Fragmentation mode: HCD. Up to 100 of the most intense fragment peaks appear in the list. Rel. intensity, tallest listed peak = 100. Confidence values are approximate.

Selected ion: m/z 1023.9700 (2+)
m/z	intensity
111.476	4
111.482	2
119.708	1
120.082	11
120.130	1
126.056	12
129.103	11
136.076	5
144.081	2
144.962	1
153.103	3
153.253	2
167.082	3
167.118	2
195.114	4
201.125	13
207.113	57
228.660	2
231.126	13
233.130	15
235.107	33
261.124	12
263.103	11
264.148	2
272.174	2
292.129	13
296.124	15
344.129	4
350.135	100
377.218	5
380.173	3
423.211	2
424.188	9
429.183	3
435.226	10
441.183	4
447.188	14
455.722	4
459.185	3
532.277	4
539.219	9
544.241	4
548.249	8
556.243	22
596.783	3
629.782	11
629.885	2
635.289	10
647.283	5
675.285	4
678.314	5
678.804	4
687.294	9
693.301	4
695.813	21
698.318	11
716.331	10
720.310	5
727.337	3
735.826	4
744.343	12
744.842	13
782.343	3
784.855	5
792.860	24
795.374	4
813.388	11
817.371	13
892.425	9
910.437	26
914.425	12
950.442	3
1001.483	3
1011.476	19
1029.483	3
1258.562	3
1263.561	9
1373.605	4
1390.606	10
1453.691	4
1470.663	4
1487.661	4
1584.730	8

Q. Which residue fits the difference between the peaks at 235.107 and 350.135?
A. The interval measures 115.028 and matches aspartate (D), residue mass 115.027.

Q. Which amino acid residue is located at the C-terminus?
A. Asparagine, symbol N.

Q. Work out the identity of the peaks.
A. 120.082 = imm(F), 136.076 = imm(Y), 167.118 = internal PP-CO, 195.114 = internal PP, 207.113 = a2, 233.130 = internal PY-CO, 235.107 = b2, 261.124 = internal PY, 263.103 = internal FD, 296.124 = y2, 344.129 = internal PMD, 350.135 = b3, 424.188 = internal PYY, 441.183 = internal PPMD, 459.185 = y3, 539.219 = y4-NH3, 556.243 = y4, 635.289 = internal PPPPMD, 647.283 = y10^2, 687.294 = y11-NH3^2, 693.301 = y5, 695.813 = y11^2, 698.318 = internal PPMDEK, 735.826 = y12-NH3^2, 744.343 = y12^2, 744.842 = y12^2 13C, 792.860 = y13^2, 950.442 = y7, 1373.605 = y11-NH3, 1390.606 = y11, 1470.663 = y12-NH3, 1487.661 = y12, 1584.730 = y13

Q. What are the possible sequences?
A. {"SFDIPPPPMDEKHPYYN": "99%"}